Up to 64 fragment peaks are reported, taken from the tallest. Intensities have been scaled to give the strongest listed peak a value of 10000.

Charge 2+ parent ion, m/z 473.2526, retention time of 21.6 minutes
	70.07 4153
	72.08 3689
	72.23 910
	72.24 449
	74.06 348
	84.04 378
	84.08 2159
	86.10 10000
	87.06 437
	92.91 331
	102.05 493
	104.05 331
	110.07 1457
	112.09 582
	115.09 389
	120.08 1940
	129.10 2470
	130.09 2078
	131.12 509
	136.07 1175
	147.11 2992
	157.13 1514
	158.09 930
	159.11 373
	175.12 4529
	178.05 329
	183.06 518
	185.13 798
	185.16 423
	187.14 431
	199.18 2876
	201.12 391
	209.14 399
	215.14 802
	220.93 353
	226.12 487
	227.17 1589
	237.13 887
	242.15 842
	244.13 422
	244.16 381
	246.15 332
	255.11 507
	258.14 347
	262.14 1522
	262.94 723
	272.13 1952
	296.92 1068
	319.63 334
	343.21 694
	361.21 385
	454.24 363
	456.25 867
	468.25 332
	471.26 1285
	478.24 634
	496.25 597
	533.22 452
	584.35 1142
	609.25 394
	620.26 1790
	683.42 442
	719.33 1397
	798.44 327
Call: LLVSGGEDR
P(correct): 0.95
Modifications: none
Monoisotopic mass: 944.4927 Da
Precursor error: -2.2 ppm
Intensity explained: 42%
Bond coverage: 4 of 8
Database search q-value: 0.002
Organism: Nitrospira moscoviensis
Order not shown by the fragments: G5-D8
Fragment annotation: 86.10 [immonium L/I], 175.12 [y1], 72.08 [immonium V], 199.18 [a2], 272.13 [y2-H2O], 620.26 [y6], 227.17 [b2], 719.33 [y7], 158.09 [y1-NH3], 112.09 [immonium R-NH3], 102.05 [immonium E], 226.12 [internal VSG-H2O], 533.22 [y5], 244.13 [internal VSG], 84.04 [immonium E-H2O]

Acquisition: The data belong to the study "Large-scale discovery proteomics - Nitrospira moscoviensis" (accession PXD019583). The biological material was derived from Nitrospira moscoviensis. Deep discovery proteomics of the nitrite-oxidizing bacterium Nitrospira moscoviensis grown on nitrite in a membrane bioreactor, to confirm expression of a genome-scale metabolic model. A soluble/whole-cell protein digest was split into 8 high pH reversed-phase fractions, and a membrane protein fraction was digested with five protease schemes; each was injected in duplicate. Experimental condition: run type: fraction series; strain: M-1; genome: NZ_CP011801.1; material: cells; medium: NOB mineral salts medium with nitrite; setting: membrane bioreactor, steady state; extract: soluble protein fraction, high pH reversed-phase fractionated; fraction: high pH fraction 2. Digestion: trypsin. Instrument | Q Exactive.